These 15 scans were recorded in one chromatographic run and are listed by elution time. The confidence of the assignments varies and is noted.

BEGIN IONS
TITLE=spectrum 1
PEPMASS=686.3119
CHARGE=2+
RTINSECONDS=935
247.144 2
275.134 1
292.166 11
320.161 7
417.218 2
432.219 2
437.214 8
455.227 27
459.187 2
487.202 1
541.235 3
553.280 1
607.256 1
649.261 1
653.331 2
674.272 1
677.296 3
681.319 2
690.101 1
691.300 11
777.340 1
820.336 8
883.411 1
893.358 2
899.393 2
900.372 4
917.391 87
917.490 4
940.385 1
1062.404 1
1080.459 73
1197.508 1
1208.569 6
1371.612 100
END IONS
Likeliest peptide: YKYPEGSDQER
Match probability: 0.99
Alternatives: n/a
Fragment ions:
432.219  y3
691.300  y6
820.336  y7
917.391  y8
1080.459  y9
1208.569  y10
292.166  b2
455.227  b3
681.319  b5
1197.508  b10
674.272  y6-NH3
899.393  y8-H2O
900.372  y8-NH3
275.134  b2-NH3
437.214  b3-H2O
653.331  a5
677.296  p-H2O++
1371.612  p

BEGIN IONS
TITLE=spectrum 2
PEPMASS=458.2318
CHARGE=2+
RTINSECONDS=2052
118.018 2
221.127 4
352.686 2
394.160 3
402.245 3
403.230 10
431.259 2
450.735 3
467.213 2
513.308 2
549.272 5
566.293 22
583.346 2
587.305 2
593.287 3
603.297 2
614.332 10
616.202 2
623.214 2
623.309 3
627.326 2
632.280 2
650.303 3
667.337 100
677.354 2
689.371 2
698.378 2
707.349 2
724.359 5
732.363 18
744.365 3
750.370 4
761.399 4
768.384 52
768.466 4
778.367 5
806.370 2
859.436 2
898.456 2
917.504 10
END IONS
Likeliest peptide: FTTYEVR
Match probability: 0.99
Alternatives: n/a
Fragment ions:
403.230  y3
566.293  y4
667.337  y5
768.384  y6
549.272  y4-NH3
650.303  y5-NH3
750.370  y6-H2O
221.127  a2
394.160  internal-TYE

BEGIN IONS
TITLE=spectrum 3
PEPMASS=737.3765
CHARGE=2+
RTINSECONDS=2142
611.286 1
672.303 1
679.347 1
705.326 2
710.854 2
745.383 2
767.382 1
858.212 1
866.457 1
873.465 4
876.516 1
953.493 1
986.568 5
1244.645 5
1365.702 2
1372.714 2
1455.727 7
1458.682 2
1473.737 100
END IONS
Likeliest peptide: TQEELKELQAER
Match probability: 0.90
Alternatives: n/a
Fragment ions:
745.383  y6
873.465  y7
986.568  y8
1244.645  y10
1372.714  y11
953.493  b8-H2O

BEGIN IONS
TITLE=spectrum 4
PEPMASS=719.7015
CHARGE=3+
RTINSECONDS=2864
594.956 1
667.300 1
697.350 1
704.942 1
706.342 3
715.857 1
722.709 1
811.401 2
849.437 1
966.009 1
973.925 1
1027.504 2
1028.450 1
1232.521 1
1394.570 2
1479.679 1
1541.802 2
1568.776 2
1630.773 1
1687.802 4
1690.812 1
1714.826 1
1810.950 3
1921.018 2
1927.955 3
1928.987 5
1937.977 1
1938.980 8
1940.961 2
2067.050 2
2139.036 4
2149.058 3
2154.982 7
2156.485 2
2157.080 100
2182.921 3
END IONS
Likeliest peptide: VELKGTVRPANDFNPDADAK
Match probability: 0.60
Alternatives: n/a
Fragment ions:
1630.773  y15
1687.802  y16
1928.987  y18
1541.802  b14
2157.080  p

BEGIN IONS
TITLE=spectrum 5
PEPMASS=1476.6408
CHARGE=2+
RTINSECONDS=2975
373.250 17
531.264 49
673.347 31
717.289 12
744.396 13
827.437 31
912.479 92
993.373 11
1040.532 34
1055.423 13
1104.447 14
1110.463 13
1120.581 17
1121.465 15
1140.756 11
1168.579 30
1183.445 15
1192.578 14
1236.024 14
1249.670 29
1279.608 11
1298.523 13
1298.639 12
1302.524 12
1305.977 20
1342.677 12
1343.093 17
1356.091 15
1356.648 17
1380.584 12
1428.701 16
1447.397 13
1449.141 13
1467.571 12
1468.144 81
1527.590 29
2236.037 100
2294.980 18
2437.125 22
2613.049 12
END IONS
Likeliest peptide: (+42.01)-AESGESGGPPGSQDSAAGAEGAGAPAAAASAEPK
Match probability: 0.90
Alternatives: n/a
Fragment ions:
673.347  y7
744.396  y8
912.479  y10
1040.532  y12
1168.579  y14
2236.037  y26
2437.125  y29
1055.423  b12
1298.523  b14
1527.590  b17
1279.608  y15-H2O
1468.144  p-NH3++

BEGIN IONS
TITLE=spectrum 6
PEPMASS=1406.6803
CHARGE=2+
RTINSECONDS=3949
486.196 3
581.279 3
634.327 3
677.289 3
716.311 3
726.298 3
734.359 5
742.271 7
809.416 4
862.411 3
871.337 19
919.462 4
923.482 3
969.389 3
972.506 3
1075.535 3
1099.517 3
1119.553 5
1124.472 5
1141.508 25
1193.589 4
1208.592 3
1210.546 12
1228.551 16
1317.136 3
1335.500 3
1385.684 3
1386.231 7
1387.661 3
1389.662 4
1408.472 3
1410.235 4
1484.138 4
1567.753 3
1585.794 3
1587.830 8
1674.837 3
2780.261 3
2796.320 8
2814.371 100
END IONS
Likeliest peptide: (-17.03)-QAESQSQERISPQIQLSGQTEQTQK
Match probability: 0.90
Alternatives: n/a
Fragment ions:
734.359  y6
862.411  y7
919.462  y8
1119.553  y10
1585.794  y14
871.337  b8
1210.546  b11-NH3

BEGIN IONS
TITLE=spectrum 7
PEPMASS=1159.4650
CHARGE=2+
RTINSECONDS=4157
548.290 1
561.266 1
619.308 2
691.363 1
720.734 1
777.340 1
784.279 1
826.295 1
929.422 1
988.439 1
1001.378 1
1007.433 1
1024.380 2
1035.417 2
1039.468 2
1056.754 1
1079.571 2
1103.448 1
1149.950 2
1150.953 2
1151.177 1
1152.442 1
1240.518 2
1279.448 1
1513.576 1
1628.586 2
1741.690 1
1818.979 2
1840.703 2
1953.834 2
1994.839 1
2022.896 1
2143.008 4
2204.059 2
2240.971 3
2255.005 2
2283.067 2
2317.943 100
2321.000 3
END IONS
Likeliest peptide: FLESAAADFSDEDEDDDVDGR
Match probability: 0.90
Alternatives: n/a
Fragment ions:
561.266  y5
1279.448  y11
1513.576  y13
1628.586  y14
619.308  b6
1039.468  b10
1150.953  p-NH3++

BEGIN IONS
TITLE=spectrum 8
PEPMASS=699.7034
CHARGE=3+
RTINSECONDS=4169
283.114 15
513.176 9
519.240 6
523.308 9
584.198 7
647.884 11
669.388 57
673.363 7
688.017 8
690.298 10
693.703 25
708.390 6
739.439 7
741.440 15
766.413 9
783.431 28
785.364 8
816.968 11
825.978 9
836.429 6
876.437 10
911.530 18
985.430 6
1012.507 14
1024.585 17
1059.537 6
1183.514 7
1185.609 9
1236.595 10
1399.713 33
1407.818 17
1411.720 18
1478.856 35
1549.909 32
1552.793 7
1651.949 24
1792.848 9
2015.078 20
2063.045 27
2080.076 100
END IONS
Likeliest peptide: QGNM(+15.99)TAALQAALKNPPINTK
Match probability: 0.90
Alternatives: n/a
Fragment ions:
669.388  y6
783.431  y7
911.530  y8
647.884  y12++
1407.818  y13
1478.856  y14
1549.909  y15
825.978  y16++
690.298  b7
766.413  y7-NH3
816.968  y16-H2O++
785.364  b8-H2O
985.430  b10-NH3
1411.720  b14-NH3
693.703  p-H2O+++

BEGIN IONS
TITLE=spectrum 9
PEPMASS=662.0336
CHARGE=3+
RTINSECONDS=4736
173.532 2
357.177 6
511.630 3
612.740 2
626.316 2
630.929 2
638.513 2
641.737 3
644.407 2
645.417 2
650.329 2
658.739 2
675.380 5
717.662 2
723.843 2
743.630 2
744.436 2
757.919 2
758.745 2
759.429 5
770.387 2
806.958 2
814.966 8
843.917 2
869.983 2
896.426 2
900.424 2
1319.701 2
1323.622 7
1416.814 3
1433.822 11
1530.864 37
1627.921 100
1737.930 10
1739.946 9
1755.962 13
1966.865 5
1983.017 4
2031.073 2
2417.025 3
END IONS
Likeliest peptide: VEQPPPPRNPLDGSVLLR
Match probability: 0.90
Alternatives: n/a
Fragment ions:
644.407  y6
759.429  y7
1433.822  y13
1530.864  y14
1627.921  y15
1755.962  y16
357.177  b3
1416.814  y13-NH3
869.983  y16-NH3++

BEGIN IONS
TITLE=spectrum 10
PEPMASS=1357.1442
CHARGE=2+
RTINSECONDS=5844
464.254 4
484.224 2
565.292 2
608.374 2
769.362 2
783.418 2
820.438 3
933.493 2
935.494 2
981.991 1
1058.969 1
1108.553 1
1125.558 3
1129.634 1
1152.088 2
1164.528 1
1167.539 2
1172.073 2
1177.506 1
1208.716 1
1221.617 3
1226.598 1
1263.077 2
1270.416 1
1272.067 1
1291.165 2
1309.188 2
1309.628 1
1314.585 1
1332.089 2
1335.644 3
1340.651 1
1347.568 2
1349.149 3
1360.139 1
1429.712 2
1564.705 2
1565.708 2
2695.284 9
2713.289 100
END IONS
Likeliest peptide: VTNGELLAQYM(+15.99)ADAASELGPTTPYGK
Match probability: 0.60
Alternatives: n/a
Fragment ions:
464.254  y4
565.292  y5
933.493  y9
1564.705  b15
2713.289  p
1565.708  b15 M+1

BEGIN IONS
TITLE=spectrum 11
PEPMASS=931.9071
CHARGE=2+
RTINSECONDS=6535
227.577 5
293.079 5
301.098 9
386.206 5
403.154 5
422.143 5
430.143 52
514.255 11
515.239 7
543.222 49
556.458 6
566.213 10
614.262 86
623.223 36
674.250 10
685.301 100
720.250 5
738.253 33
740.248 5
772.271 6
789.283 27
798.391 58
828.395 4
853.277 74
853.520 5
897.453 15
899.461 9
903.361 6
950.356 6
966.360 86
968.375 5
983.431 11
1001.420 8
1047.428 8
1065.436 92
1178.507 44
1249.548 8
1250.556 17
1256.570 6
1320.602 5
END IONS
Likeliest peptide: (+42.01)-SGNGNAAATAEENSPKM(+15.99)R
Match probability: 0.60
Alternatives: n/a
Fragment ions:
1320.602  y12
543.222  b6
614.262  b7
685.301  b8

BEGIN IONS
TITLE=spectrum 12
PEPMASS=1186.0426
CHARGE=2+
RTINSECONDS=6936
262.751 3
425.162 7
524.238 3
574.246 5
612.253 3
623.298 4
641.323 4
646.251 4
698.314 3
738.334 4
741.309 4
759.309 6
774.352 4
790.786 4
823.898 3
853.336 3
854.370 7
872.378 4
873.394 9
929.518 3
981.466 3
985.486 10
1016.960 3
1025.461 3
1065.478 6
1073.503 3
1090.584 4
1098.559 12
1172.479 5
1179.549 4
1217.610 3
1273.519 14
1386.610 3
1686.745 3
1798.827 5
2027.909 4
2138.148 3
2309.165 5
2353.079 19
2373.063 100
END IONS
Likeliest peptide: QLSYHKNNLHDPM(+15.99)SGGWGEGK
Match probability: 0.60
Alternatives: n/a
Fragment ions:
1273.519  y12
1386.610  y13
1065.478  y19++
985.486  b8
1098.559  b9
1217.610  b10-H2O

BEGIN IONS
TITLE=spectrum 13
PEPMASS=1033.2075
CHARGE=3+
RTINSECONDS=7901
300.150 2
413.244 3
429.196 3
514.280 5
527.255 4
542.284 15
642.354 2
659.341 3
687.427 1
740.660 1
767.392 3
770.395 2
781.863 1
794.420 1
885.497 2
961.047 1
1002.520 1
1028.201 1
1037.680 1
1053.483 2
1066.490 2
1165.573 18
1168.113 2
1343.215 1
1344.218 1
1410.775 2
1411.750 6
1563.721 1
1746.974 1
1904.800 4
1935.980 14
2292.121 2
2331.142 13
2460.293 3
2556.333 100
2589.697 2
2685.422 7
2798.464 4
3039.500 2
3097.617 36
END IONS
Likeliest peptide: GLELEPGAGLFVAQAGGADPDKFQGVIAELK
Match probability: 0.60
Alternatives: n/a
Fragment ions:
794.420  y15++
2556.333  y26
2685.422  y27
1343.215  y27++
2798.464  y28
300.150  b3
413.244  b4
542.284  b5
767.392  b8
3097.617  p

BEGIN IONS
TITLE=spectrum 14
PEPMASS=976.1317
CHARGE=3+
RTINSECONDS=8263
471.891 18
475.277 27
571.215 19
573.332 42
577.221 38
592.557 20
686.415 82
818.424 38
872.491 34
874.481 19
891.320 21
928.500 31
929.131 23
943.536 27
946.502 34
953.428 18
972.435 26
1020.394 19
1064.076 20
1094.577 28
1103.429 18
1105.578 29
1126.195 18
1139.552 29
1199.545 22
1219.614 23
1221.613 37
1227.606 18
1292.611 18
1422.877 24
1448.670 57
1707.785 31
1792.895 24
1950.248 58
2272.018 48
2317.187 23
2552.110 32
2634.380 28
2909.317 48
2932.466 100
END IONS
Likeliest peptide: LAQAASLYQFQADANDM(+15.99)EAWLVDALR
Match probability: 0.90
Alternatives: n/a
Fragment ions:
573.332  y5
686.415  y6
872.491  y7
943.536  y8
1219.614  y10
1448.670  y12
2272.018  y19
818.424  b8
946.502  b9
1221.613  b11
1707.785  b16

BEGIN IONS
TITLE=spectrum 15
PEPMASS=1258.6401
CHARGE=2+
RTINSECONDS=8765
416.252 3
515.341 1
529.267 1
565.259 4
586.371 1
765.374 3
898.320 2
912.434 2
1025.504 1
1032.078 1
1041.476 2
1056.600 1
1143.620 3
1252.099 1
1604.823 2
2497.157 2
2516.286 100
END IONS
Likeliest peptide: TSGYGVSLFSSSISSEDILAVLQR
Match probability: 0.90
Alternatives: n/a
Fragment ions:
586.371  y5
1056.600  y9
1143.620  y10
1604.823  y15
565.259  b6
765.374  b8
912.434  b9
2516.286  p

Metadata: This sample is of Homo sapiens origin. The study examines protein persulfidation and total proteome changes in esophageal epithelium across healthy squamous, reflux-exposed (GERD) and metaplastic (Barrett's esophagus) tissue from patients. Experimental models altering hydrogen sulfide levels are also used. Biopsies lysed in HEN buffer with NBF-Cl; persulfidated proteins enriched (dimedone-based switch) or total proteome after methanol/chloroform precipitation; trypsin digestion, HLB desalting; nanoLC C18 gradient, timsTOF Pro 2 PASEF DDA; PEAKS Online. Recorded for this sample: material: esophageal biopsy. Protease for the digest: trypsin. Data were collected on timsTOF Pro 2.